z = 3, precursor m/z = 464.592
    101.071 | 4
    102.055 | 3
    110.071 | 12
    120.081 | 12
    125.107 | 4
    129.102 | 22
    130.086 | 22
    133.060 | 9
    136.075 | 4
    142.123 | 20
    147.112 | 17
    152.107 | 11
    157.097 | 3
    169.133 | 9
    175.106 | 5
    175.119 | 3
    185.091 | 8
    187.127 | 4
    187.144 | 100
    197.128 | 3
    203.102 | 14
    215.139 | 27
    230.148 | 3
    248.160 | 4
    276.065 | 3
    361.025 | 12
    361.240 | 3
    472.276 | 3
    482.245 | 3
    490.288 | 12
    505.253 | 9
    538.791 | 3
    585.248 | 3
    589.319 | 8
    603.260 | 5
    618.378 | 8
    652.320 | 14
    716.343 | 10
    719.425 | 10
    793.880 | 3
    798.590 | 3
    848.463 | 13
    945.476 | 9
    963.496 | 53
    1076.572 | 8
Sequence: LTTIDETKELTK (99%)
PTMs: none
Elemental formula: C60H106N14O23
Theoretical neutral mass: 1390.7555 Da
Explained intensity: 70%
Cleavages seen: 10 of 11
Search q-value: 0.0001
Source protein: Calcium-dependent protein kinase 4 (CDPK4, P62345)
Position in protein: 372-383
Measured neutral mass: 1390.754 Da
Residues the ladder does not order: L1-T2
Peak annotations:
imm. E: 102.055
y_1-H2O: 129.102
y_1-NH3: 130.086
y_1: 147.112
TT-CO internal: 175.106
TT-H2O internal: 185.091
a_2: 187.144
b_2-H2O: 197.128
TT internal: 203.102
b_2: 215.139
y_2-H2O: 230.148
y_2: 248.160
y_3: 361.240
y_4-H2O: 472.276
y_8^2+: 482.245
y_4: 490.288
y_9^2+: 538.791
y_10^2+: 589.319
y_5: 618.378
y_6: 719.425
y_7: 848.463
y_8-H2O: 945.476
y_8: 963.496
y_9: 1076.572

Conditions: enzyme=trypsin. MS/MS acquired on Q Exactive Plus.